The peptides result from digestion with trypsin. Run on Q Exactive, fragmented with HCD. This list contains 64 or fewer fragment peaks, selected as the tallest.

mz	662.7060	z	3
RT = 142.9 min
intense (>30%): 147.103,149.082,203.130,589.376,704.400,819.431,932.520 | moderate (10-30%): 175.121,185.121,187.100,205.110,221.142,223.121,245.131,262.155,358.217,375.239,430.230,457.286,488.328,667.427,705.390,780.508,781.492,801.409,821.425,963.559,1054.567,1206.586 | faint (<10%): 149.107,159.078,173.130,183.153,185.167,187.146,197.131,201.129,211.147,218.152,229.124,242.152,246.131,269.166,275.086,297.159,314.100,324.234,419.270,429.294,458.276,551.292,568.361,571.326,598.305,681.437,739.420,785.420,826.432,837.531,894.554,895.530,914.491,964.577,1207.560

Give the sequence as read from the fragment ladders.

Converting the precursor at m/z 662.7060 (3+) to neutral mass gives 1985.096 Da.

We read the y series from the C-terminus, starting from water plus a proton (19.018):
y1 175.121: +156.103 = R
y2 262.155: +87.034 = S
y3 375.239: +113.084 = L/I
y4 488.328: +113.089 = L/I
y5 589.376: +101.048 = T
y6 704.400: +115.024 = D
y7 819.431: +115.031 = D
y8 932.520: +113.089 = L/I
y? 1206.586: +274.066 = tentatively C(+57.02) + N, order unknown
What is left from the last y ion to MH+: 779.52 = an unread stretch

b ladder from the N-terminus, baseline proton = 1.007:
b2 197.131: +196.124 = tentatively P + V, order unknown
b4 457.286: +260.155 = tentatively F + L/I, order unknown
b6 667.427: +210.141 = tentatively L/I + P, order unknown
b7 780.508: +113.081 = L/I
b8 837.531: +57.023 = G
b9 894.554: +57.023 = G

Across the two ladders, b 894.554 to the complement of y 932.520: 160.04 = C(+57.02)

Partial sequence: [196.124 Da][260.155 Da][210.141 Da]LGGC(cam)LDDTLLSR. L is written for L/I.

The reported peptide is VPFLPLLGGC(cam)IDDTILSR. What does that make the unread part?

Gap 196.124 -> VP (196.121)
Gap 260.155 -> FL (260.152)
Gap 210.141 -> PL (210.137)
The whole peptide comes to 1985.066 Da, against 1985.096 measured.

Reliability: 99%
Interpreted peaks: 175.121 (y1); 197.131 (b2); 211.147 (internal-LP); 245.131 (y2-NH3); 262.155 (y2); 275.086 (internal-GGC(cam)); 324.234 (internal-LPL); 358.217 (y3-NH3); 375.239 (y3); 429.294 (a4); 457.286 (b4); 488.328 (y4); 589.376 (y5); 598.305 (internal-PLLGGC(cam)); 667.427 (b6); 681.437 (internal-PFLPLL); 704.400 (y6); 780.508 (b7); 801.409 (y7-H2O); 819.431 (y7); 837.531 (b8); 894.554 (b9); 914.491 (y8-H2O); 932.520 (y8); 1206.586 (y11)